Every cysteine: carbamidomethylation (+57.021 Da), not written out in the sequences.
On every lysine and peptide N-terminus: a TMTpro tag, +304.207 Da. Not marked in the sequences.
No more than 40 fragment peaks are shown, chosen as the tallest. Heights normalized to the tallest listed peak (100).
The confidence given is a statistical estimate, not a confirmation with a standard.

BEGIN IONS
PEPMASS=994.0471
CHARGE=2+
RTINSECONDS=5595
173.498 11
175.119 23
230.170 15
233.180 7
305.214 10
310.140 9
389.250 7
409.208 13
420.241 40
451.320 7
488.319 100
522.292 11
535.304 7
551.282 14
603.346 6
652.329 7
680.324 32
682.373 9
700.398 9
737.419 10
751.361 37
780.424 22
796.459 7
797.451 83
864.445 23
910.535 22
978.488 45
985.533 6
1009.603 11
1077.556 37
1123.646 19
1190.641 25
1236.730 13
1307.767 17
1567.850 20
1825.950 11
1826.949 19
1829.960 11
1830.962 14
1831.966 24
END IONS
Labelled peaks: 175.119: y1; 389.250: y3; 488.319: y4; 603.346: y5; 700.398: y6; 797.451: y7; 910.535: y8; 1009.603: y9; 1123.646: y10; 1236.730: y11; 1307.767: y12; 1567.850: y14; 420.241: b1; 551.282: b2; 680.324: b3; 751.361: b4; 864.445: b5; 978.488: b6; 1077.556: b7; 1190.641: b8; 780.424: y7-NH3; 652.329: a3; 985.533: parent-NH3++; 310.140: int(PPD); 409.208: int(PPDV); 522.292: int(PPDVL); 305.214: intact tag
Match: DMEALNVLPPDVLTR (99%)
Mods: only the fixed ones; Molecular formula: C81[13C]7H148N20[15N]2O27S; Theoretical neutral mass: 1986.0781 Da; Mass error: +0.8 ppm; Bonds covered: 13 of 14; Neutral mass: 1986.080 Da

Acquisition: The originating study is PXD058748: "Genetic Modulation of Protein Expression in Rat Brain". organism=Rattus norvegicus. Sample conditions: material: whole brain. The digesting enzyme was trypsin. Spectra were recorded on Orbitrap Fusion using HCD fragmentation.